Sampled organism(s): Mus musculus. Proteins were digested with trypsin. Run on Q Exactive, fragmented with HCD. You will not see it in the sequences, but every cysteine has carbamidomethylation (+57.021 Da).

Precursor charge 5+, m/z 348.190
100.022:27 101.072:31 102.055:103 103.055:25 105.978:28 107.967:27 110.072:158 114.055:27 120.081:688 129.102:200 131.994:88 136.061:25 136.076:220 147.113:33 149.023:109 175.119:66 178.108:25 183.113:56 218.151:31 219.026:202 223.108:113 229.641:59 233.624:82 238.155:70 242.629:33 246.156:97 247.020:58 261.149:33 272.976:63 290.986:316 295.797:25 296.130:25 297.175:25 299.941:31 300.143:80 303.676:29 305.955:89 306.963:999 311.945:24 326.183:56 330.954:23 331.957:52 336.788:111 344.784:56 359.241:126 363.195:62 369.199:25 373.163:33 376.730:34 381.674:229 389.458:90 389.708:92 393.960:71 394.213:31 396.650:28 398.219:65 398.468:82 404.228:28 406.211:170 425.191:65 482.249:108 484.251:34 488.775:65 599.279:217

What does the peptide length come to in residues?
A total of 14 residues.

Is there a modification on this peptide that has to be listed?
No, none to report.

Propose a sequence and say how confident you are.
FKQVEESHKQHLAR
Posterior probability: 99%

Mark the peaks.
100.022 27 n/a
101.072 31 imm. Q
102.055 103 imm. E
103.055 25 n/a
105.978 28 n/a
107.967 27 n/a
110.072 158 imm. H
114.055 27 n/a
120.081 688 imm. F
129.102 200 n/a
131.994 88 n/a
136.061 25 n/a
136.076 220 n/a
147.113 33 n/a
149.023 109 n/a
175.119 66 y_1
178.108 25 n/a
183.113 56 n/a
218.151 31 n/a
219.026 202 n/a
223.108 113 n/a
229.641 59 n/a
233.624 82 n/a
238.155 70 n/a
242.629 33 n/a
246.156 97 y_2
247.020 58 n/a
261.149 33 n/a
272.976 63 n/a
290.986 316 n/a
295.797 25 n/a
296.130 25 n/a
297.175 25 y_7 3+
299.941 31 n/a
300.143 80 n/a
303.676 29 n/a
305.955 89 n/a
306.963 999 n/a
311.945 24 n/a
326.183 56 y_8 3+
330.954 23 n/a
331.957 52 n/a
336.788 111 n/a
344.784 56 parent-NH3 5+
359.241 126 y_3
363.195 62 n/a
369.199 25 y_9 3+
373.163 33 n/a
376.730 34 y_6 2+
381.674 229 n/a
389.458 90 n/a
389.708 92 n/a
393.960 71 n/a
394.213 31 n/a
396.650 28 n/a
398.219 65 n/a
398.468 82 n/a
404.228 28 b_3
406.211 170 n/a
425.191 65 n/a
482.249 108 n/a
484.251 34 n/a
488.775 65 y_8 2+
599.279 217 n/a